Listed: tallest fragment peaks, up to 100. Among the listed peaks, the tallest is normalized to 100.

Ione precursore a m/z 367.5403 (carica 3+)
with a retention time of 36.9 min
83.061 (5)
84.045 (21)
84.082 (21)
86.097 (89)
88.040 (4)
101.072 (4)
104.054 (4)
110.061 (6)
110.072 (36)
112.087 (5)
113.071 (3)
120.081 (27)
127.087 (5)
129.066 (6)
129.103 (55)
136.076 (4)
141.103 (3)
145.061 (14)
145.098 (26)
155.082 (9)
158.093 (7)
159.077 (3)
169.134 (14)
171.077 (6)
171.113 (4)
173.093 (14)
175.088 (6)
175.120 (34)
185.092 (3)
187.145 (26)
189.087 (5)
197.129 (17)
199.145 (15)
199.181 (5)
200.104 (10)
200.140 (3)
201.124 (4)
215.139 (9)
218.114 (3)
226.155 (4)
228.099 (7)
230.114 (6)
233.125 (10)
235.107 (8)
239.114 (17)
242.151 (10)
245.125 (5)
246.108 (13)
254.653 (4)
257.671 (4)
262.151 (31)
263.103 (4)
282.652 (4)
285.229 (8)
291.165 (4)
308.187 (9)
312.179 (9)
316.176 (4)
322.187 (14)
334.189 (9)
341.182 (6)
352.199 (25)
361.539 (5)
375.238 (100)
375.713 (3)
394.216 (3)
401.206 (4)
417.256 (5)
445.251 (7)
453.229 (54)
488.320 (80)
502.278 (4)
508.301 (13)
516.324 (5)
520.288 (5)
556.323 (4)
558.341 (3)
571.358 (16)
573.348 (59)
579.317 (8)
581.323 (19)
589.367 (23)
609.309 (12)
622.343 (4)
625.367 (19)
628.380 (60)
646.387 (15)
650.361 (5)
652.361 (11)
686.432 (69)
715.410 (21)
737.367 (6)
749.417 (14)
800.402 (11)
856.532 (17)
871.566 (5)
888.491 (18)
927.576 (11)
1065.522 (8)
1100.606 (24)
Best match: HTIPAKMFR
Assignment confidence: secure, 99%
Alternative assignments: nothing close
Modified residues: none
Formula: C50H81N15O11S
Explained intensity: 29%
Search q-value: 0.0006
From protein: General transcription and DNA repair factor IIH helicase/translocase subunit XPB (ERCC3, P19447)
Location: 444-452
Assigned peaks: 175.120 -> y1 | 322.187 -> y2 | 453.229 -> y3 | 581.323 -> y4 | 291.165 -> y4++ | 652.361 -> y5 | 749.417 -> y6 | 239.114 -> b2 | 352.199 -> b3 | 520.288 -> b5 | 158.093 -> y1-NH3 | 282.652 -> y4-NH3++ | 334.189 -> b3-H2O | 502.278 -> b5-H2O | 361.539 -> precursor-H2O+++ | 1100.606 -> precursor | 84.082 -> immonium K-NH3 | 86.097 -> immonium L/I | 104.054 -> immonium M | 110.072 -> immonium H | 112.087 -> immonium R-NH3 | 120.081 -> immonium F
Looks chimeric with: ATAGIIGVNRK [z=3] - 173.093 -> b2 | 417.256 -> y3 | 516.324 -> y4 | 573.348 -> y5 | 686.432 -> y6 | 856.532 -> y8 | 927.576 -> y9

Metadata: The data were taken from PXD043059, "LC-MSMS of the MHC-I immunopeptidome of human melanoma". The sample analysed here came from Homo sapiens. Sample conditions: extract: MHC class I immunoprecipitated peptides. Which protease was used? None; the peptides were measured undigested. Acquisition instrument: orbitrap.